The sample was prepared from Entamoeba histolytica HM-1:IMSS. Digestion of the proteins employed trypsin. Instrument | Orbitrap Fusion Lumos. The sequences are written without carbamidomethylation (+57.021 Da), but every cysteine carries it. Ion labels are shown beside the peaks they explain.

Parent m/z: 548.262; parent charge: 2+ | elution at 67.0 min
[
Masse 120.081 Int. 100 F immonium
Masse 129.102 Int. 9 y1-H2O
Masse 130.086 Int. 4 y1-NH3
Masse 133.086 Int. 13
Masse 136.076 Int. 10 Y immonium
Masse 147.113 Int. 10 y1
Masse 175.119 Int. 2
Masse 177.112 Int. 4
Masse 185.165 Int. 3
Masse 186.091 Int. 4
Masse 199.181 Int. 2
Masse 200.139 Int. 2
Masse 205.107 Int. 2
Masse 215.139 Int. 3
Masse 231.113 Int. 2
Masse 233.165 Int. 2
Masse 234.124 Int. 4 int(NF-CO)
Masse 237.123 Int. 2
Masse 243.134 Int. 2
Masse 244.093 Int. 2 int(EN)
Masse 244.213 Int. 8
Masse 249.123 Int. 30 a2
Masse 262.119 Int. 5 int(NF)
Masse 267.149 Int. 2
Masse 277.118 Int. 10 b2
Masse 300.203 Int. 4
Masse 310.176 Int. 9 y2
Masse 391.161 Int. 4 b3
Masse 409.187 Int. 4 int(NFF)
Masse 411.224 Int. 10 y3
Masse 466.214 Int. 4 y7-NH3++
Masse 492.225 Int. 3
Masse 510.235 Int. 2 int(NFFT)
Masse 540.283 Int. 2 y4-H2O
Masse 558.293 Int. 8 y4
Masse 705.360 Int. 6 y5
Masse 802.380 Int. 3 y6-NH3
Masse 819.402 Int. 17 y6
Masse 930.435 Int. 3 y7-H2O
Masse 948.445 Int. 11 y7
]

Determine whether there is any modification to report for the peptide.
Negative.

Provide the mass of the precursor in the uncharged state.
The calculation (m/z − 1.00728) × 2 returns 1094.509 Da.

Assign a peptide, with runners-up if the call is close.
FENFFTYK - 0.99

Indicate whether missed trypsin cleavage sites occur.
Zero missed sites.

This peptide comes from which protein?
Rap/Ran GTPase activating protein, putative (EHI_151270, C4LSH0), residues 570 to 577 (not unique: other genes encoding it, 1).